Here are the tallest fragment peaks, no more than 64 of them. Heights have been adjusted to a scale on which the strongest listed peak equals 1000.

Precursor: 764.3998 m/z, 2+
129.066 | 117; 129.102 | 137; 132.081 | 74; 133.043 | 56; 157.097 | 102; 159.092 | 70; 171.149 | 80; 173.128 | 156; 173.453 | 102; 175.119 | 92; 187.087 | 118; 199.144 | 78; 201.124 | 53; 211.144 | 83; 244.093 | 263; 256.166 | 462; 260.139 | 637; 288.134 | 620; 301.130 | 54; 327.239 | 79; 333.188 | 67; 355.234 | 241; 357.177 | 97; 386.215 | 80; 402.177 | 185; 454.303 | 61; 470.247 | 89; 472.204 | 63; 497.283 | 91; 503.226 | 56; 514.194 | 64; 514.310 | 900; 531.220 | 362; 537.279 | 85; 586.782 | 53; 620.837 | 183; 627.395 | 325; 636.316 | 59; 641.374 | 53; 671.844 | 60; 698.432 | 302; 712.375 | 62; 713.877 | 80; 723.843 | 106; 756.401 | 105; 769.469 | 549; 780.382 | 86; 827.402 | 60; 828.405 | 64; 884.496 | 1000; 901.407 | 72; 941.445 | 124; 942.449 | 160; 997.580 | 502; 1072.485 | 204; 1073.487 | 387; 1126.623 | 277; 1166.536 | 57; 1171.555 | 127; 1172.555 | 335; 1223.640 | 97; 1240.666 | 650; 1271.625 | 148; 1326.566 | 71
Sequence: TWNEIDAALPNRK
Confidence in the match: 99%
Also possible: none
Modifications: none
Calculated monoisotopic mass: 1526.7841 Da
Matched intensity: 63%
Bond coverage: 9 of 12
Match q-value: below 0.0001
Species: Sulfurospirillum multivorans
Observed mass: 1526.785 Da
Residues the ladder does not order: P10-K13
Assignments: 129.102 (y1-H2O), 159.092 (immonium W), 211.144 (internal LP), 244.093 (internal NE), 260.139 (a2), 288.134 (b2), 301.130 (internal WN), 357.177 (internal NEI), 402.177 (b3), 472.204 (internal NEID), 497.283 (y4-NH3), 503.226 (a4), 514.194 (b4-NH3), 514.310 (y4), 531.220 (b4), 620.837 (y11 2+), 627.395 (y5), 698.432 (y6), 713.877 (y12 2+), 769.469 (y7), 884.496 (y8), 901.407 (b8), 997.580 (y9), 1126.623 (y10), 1223.640 (y11-NH3), 1240.666 (y11)
Further peaks fit a co-eluting peptide: GVVVVMNDEIHSAR (2+, m/z 763.39): 157.097 (b2), 175.119 (y1), 256.166 (b3), 333.188 (y3), 355.234 (b4), 454.303 (b5), 470.247 (y4), 712.375 (y6), 827.402 (y7), 941.445 (y8), 1072.485 (y9), 1171.555 (y10)

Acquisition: Species in the dataset: Sulfurospirillum multivorans and Sulfurospirillum cavolei NBRC 109482. Recorded for this sample: material: cells; extract: crude extract, short SDS gel cleanup. Cleavage enzyme: trypsin. These are HCD spectra acquired on Orbitrap Fusion.